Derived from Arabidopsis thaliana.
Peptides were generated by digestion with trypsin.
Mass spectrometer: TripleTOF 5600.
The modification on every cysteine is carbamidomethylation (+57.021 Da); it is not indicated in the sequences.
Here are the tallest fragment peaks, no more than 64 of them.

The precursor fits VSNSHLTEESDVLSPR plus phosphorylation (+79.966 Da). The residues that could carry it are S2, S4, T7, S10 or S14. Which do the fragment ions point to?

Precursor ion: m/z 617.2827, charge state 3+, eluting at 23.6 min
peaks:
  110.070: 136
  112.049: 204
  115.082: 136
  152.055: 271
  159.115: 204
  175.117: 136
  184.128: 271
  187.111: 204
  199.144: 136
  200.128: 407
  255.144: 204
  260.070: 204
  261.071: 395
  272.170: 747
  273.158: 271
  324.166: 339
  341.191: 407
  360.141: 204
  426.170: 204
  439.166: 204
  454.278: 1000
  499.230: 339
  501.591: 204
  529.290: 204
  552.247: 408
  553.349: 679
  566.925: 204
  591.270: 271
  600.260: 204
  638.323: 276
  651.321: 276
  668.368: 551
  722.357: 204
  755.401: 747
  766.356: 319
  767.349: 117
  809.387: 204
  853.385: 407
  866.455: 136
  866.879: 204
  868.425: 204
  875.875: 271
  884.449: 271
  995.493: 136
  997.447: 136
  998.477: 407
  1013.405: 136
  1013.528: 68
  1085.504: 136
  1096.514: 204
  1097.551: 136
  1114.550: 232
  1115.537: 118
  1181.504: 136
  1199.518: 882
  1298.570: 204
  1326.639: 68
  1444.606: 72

The modified residue is S14: VSNSHLTEESDVLS(+79.97)PR. When tested against y4 at 552.247, y5 at 651.321 and b11 at 1199.518, the placement at S14 holds and the placement at S10 does not. The evidence from y4 at 552.247, y7 at 853.385 and b11 at 1199.518 fits S14 and not T7. S14, not S4, is consistent with y4 at 552.247, y7 at 853.385 and b11 at 1199.518.

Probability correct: 99%
Labelled peaks:
ion	m/z
imm. H	110.070
a2	159.115
y1	175.117
b2	187.111
y2-NH3	255.144
y2	272.170
a3	273.158
y3-H3PO4	341.191
internal TEE	360.141
internal SNSH	426.170
y3	439.166
y4-H3PO4	454.278
b9²⁺	499.230
y4	552.247
y5-H3PO4	553.349
b11²⁺	600.260
b6	638.323
y5	651.321
y6-H3PO4	668.368
b7-NH3	722.357
y7-H3PO4	755.401
y6	766.356
y7	853.385
y15-H2O²⁺	866.879
b8	868.425
y15²⁺	875.875
y8-H3PO4	884.449
b9	997.447
y10-H3PO4	1114.550
b11-H2O	1181.504
b11	1199.518
b12	1298.570